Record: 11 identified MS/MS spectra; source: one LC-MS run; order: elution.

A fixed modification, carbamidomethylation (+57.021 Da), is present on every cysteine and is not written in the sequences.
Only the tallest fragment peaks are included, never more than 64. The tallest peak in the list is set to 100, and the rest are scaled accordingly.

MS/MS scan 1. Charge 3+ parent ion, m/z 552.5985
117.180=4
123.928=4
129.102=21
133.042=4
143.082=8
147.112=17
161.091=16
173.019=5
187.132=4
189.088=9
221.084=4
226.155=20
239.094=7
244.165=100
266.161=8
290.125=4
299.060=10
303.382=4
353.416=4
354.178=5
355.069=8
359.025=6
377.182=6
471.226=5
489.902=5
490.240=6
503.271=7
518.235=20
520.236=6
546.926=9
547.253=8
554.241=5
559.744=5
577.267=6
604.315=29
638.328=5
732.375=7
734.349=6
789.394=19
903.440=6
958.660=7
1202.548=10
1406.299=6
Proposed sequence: STHKPSDNGQTCVPK
Confidence: 99%
Mods: only the fixed ones
Precursor error: +0.2 ppm
Precursor neutral mass: 1654.774 Da
Peak annotations:
y1-H2O	129.102
imm. C(cam)	133.042
y1	147.112
a2	161.091
b2	189.088
y2-H2O	226.155
y2	244.165
internal-HK	266.161
b7^2	377.182
y4	503.271
b10-NH3^2	518.235
parent-NH3^3	546.926
b11^2	577.267
y5	604.315
b6	638.328
y6	732.375
y13^2	734.349
y7	789.394
y8	903.440
y11	1202.548

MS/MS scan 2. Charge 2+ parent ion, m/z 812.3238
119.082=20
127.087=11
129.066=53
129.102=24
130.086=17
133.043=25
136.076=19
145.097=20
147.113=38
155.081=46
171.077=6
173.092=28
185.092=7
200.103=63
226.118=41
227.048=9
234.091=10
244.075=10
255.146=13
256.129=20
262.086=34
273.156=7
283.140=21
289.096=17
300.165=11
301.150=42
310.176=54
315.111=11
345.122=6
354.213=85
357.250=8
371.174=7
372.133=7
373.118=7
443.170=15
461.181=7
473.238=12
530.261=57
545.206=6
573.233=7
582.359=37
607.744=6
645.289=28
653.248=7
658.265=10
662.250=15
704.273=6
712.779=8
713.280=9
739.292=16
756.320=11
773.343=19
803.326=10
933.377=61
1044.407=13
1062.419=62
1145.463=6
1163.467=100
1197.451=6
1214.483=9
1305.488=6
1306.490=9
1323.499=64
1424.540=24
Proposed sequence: GAATCTECQDGYYK
Confidence: 99%
Mods: only the fixed ones
Precursor error: -0.7 ppm
Precursor neutral mass: 1622.633 Da
Peak annotations:
b2	129.066
y1-H2O	129.102
y1-NH3	130.086
imm. C(cam)	133.043
imm. Y	136.076
internal-AT-CO	145.097
y1	147.113
internal-AT-H2O	155.081
internal-AT	173.092
b3	200.103
internal-TC-CO	234.091
internal-TC-H2O	244.075
internal-TC	262.086
a4	273.156
b4-H2O	283.140
internal-CQ	289.096
b4	301.150
y2	310.176
b5-H2O	443.170
b5	461.181
y3	473.238
y4	530.261
y9-H2O^2	573.233
y5	645.289
y10-H2O^2	653.248
y10^2	662.250
y11^2	712.779
y11^2 iso1	713.280
y12-H2O^2	739.292
y6-NH3	756.320
y6	773.343
parent-H2O^2	803.326
y7	933.377
y8-H2O	1044.407
y8	1062.419
y9-H2O	1145.463
y9	1163.467
y10-H2O	1305.488
y10-H2O iso1	1306.490
y10	1323.499
y11	1424.540

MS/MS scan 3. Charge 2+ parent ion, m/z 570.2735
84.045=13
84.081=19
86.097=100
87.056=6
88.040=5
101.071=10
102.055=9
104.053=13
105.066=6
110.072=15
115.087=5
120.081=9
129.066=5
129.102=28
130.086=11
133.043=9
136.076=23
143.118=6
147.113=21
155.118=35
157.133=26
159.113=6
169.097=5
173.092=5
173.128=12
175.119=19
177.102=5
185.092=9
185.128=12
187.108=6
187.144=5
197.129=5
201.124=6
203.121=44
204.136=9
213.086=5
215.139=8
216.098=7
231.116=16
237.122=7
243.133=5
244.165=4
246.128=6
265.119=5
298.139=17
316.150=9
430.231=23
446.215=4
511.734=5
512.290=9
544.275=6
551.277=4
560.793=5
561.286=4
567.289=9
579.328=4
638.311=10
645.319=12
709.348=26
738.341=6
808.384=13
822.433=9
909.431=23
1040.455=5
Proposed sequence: VMTYTNPEGK
Confidence: 99%
Mods: none
Precursor error: -0.4 ppm
Precursor neutral mass: 1138.532 Da
Peak annotations:
imm. E-H2O	84.045
imm. K-NH3	84.081
imm. N	87.056
imm. E	102.055
imm. M	104.053
y1-H2O	129.102
y1-NH3	130.086
imm. Y	136.076
y1	147.113
y2-NH3	187.108
a2	203.121
y2	204.136
b2	231.116
y3-NH3	316.150
y4	430.231
y8-H2O^2	446.215
y9-H2O^2	511.734
y5	544.275
y6	645.319
y7	808.384
y8	909.431

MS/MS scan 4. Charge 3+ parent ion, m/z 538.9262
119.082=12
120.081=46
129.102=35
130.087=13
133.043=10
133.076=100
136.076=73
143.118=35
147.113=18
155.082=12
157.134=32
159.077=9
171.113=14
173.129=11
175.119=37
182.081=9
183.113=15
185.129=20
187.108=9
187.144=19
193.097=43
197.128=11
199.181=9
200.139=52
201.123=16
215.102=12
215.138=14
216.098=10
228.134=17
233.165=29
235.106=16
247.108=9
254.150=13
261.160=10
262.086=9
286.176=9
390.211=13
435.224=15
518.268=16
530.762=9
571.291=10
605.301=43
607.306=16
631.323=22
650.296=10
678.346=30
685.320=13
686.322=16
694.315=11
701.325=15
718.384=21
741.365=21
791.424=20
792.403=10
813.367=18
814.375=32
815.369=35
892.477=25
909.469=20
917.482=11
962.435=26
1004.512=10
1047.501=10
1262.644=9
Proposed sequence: NLMDHSAQLSQQSR
Confidence: 99%
Mods: none
Precursor error: -0.8 ppm
Precursor neutral mass: 1613.757 Da
Peak annotations:
y1	175.119
a2	200.139
b2	228.134
y3	390.211
y4	518.268
y10^2	571.291
y5	605.301
y12-H2O^2	685.320
y6	718.384
y8	917.482
y9	1004.512

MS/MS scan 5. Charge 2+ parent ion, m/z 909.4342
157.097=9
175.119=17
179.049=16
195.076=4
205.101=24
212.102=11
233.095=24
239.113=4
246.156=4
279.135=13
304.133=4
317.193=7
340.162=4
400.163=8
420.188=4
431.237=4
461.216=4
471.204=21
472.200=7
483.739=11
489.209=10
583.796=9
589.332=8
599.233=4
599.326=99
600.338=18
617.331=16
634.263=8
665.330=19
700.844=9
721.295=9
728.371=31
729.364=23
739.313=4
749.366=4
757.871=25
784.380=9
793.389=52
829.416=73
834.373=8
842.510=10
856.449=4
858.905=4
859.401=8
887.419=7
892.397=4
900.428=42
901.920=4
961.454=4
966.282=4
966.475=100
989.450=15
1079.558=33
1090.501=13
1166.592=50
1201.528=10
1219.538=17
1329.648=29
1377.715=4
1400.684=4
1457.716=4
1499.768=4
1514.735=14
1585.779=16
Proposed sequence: TMAGGAYSLHTEPANAAR
Confidence: 99%
Mods: none
Precursor error: +0.7 ppm
Precursor neutral mass: 1816.854 Da
Peak annotations:
y1	175.119
a2	205.101
b2	233.095
internal-HT	239.113
y2	246.156
b3	304.133
y3	317.193
b5-H2O	400.163
y4	431.237
a6	461.216
b6-H2O	471.204
y9^2	483.739
b6	489.209
y11^2	583.796
y6	599.326
b7-H2O	634.263
y12^2	665.330
y13^2	700.844
b8-H2O	721.295
y7	728.371
y14^2	729.364
b8	739.313
y15-NH3^2	749.366
y15^2	757.871
y16-H2O^2	784.380
y16^2	793.389
y8	829.416
b9-H2O	834.373
y17^2	858.905
y17^2 iso1	859.401
parent-H2O^2	900.428
a10	961.454
y9	966.475
b10	989.450
y10	1079.558
b11	1090.501
y11	1166.592
b12-H2O	1201.528
b12	1219.538
y12	1329.648
y13	1400.684
y14	1457.716
y15	1514.735
y16	1585.779

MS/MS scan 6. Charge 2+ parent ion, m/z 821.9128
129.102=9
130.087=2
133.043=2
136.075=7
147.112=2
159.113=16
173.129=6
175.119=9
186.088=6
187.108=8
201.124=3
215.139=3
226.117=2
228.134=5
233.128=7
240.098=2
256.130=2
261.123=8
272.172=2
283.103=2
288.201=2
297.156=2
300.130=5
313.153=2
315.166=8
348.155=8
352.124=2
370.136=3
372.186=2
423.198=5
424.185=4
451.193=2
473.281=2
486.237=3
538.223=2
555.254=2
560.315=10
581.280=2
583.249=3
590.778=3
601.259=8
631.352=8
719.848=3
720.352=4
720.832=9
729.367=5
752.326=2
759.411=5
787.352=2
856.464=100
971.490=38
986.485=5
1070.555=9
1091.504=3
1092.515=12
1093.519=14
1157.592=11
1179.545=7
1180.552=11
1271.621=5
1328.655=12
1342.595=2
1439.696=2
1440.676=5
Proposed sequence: SVQGNSVDPGAASANLR
Confidence: 99%
Mods: none
Precursor error: +2.4 ppm
Precursor neutral mass: 1641.811 Da
Peak annotations:
a2	159.113
y1	175.119
internal-QG	186.088
b2	187.108
internal-PGA	226.117
internal-VQ	228.134
y2	288.201
b3-H2O	297.156
internal-QGN	300.130
b3	315.166
b4	372.186
y4	473.281
b5	486.237
b6-H2O	555.254
y5	560.315
y6	631.352
y15-H2O^2	719.848
y15-NH3^2	720.352
y8	759.411
b8	787.352
y9	856.464
y10	971.490
y11	1070.555
y12	1157.592
y13	1271.621
y14	1328.655
y15-NH3	1439.696

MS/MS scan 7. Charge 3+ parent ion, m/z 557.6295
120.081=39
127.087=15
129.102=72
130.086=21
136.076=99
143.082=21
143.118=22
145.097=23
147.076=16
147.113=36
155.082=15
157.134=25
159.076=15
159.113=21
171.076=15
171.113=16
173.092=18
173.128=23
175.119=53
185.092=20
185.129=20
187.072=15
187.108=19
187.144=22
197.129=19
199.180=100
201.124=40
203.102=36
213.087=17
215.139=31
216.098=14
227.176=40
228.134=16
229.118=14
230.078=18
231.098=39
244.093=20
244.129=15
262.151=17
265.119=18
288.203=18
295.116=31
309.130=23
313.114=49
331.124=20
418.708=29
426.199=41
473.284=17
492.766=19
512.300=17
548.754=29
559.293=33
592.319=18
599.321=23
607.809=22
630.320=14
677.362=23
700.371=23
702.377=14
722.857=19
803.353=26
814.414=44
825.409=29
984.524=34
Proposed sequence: LLTETEGLNTSHISR
Confidence: 99%
Mods: none
Precursor error: +1.9 ppm
Precursor neutral mass: 1669.867 Da
Peak annotations:
y1	175.119
a2	199.180
b2	227.176
y2	262.151
y9^2	492.766
y4	512.300
y5	599.321
y11^2	607.809
y6	700.371
y13^2	722.857
y7	814.414
y9	984.524

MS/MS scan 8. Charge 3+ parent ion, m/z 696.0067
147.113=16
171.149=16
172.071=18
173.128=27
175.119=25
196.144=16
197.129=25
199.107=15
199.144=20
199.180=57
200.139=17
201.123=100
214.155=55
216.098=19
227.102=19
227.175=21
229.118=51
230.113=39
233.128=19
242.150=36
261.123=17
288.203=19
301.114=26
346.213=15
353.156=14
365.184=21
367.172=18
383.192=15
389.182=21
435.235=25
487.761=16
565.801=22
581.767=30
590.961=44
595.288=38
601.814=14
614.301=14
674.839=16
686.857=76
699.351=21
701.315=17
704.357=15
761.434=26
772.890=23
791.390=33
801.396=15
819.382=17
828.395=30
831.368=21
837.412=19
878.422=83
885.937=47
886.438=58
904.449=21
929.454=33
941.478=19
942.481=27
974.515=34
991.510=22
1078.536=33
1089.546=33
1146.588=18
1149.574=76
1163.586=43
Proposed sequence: DLSPEDLNTGGPEPTKPYR
Confidence: 90%
Mods: none
Precursor error: -1.5 ppm
Precursor neutral mass: 2084.998 Da
Peak annotations:
y1	175.119
a2	201.123
internal-TGG	216.098
b2	229.118
y3	435.235
y16^3	590.961
y11^2	601.814
y6	761.434
y14^2	772.890
y15^2	837.412
y16^2	885.937
y16^2 iso1	886.438
y17^2	929.454

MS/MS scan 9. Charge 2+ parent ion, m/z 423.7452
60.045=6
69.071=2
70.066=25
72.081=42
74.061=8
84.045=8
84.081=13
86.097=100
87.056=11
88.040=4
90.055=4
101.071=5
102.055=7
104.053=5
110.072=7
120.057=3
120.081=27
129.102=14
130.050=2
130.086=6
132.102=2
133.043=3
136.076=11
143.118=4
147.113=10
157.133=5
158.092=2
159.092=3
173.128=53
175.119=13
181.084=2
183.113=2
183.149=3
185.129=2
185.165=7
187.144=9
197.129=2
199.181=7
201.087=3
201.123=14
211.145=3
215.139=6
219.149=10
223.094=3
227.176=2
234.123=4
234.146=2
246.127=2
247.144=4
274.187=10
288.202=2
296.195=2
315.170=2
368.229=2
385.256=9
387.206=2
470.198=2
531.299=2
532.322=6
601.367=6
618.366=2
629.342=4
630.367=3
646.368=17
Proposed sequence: SLNFPLR
Confidence: 99%
Mods: none
Precursor error: -0.1 ppm
Precursor neutral mass: 845.476 Da
Peak annotations:
a1	60.045
imm. P	70.066
imm. L/I	86.097
imm. N	87.056
imm. F	120.081
y1-NH3	158.092
a2	173.128
y1	175.119
b2-H2O	183.113
internal-PL-CO	183.149
b2	201.123
internal-PL	211.145
y2	288.202
b3	315.170
y3-NH3	368.229
y3	385.256
y4	532.322
y5-NH3	629.342
y5	646.368

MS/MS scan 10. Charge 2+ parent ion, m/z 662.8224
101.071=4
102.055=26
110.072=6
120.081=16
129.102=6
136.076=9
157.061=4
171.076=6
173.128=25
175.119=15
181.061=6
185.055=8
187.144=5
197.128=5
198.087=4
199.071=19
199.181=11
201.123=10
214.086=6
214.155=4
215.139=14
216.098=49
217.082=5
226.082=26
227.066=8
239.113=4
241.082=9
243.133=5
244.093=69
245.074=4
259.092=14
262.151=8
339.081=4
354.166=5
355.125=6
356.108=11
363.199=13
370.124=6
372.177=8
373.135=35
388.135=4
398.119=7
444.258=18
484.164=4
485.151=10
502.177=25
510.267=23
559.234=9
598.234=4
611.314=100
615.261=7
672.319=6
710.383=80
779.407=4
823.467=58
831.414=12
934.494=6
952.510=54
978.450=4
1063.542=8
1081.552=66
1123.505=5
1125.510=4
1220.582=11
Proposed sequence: NEEELVTFTSR
Confidence: 99%
Mods: none
Precursor error: -0.3 ppm
Precursor neutral mass: 1323.630 Da
Peak annotations:
imm. E	102.055
imm. F	120.081
y1	175.119
internal-EL-CO	215.139
a2	216.098
b2-H2O	226.082
b2-NH3	227.066
internal-EE-H2O	241.082
internal-EL	243.133
b2	244.093
internal-EE	259.092
y2	262.151
internal-EEL-H2O	354.166
b3-H2O	355.125
b3-NH3	356.108
y3	363.199
internal-EEE-H2O	370.124
internal-EEL	372.177
b3	373.135
internal-EEE	388.135
b4-H2O	484.164
b4-NH3	485.151
b4	502.177
y4	510.267
b5-NH3	598.234
y5	611.314
b5	615.261
y6	710.383
y7	823.467
y8-H2O	934.494
y8	952.510
y9-H2O	1063.542
y9	1081.552
Another precursor seems to contribute: SIFM(ox)NCLPATR, 2+, precursor 663.32. Ions: b2 201.123, y4 444.258, y7 831.414, y8 978.450, y9 1125.510

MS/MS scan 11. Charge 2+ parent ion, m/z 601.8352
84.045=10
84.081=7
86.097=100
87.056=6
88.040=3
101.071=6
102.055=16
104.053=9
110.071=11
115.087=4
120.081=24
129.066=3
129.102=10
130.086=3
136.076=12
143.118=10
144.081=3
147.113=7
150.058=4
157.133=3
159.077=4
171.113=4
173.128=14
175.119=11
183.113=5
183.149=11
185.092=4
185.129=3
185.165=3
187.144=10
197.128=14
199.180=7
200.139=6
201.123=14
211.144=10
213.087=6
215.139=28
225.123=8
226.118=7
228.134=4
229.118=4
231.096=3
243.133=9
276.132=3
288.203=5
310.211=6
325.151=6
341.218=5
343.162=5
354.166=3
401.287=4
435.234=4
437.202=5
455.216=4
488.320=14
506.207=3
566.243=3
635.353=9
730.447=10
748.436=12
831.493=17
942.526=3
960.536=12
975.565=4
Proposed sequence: ELETELSLLR
Confidence: 99%
Mods: none
Precursor error: +0.4 ppm
Precursor neutral mass: 1201.656 Da
Peak annotations:
imm. E-H2O	84.045
imm. L/I	86.097
a1	102.055
internal-LS-CO	173.128
y1	175.119
internal-LS-H2O	183.113
internal-LS	201.123
internal-ET-H2O	213.087
a2	215.139
b2-H2O	225.123
internal-ET	231.096
b2	243.133
y2	288.203
b3-H2O	354.166
y3	401.287
b4-H2O	455.216
y4	488.320
y6	730.447
y7	831.493
y8-H2O	942.526
y8	960.536

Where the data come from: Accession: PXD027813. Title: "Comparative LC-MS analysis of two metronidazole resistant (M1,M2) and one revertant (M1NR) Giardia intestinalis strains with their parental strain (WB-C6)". The sample comes from Giardia lamblia ATCC 50803. Proteomic comparison of two UV-mutagenesis-derived, in vitro selected metronidazole-resistant Giardia intestinalis lines (M1, M2) and a spontaneous sensitive revertant (M1NR) with their parental line WB-C6, to find changes underlying metronidazole resistance. Four replicates per line were grown without metronidazole; M1 was also grown with 20 µM metronidazole. Sample details: material: trophozoite cells; medium: TYI-S-33; strain: WB-C6; genotype: parental, metronidazole sensitive. The peptides result from digestion with trypsin. Run on Q Exactive Plus, fragmented with HCD.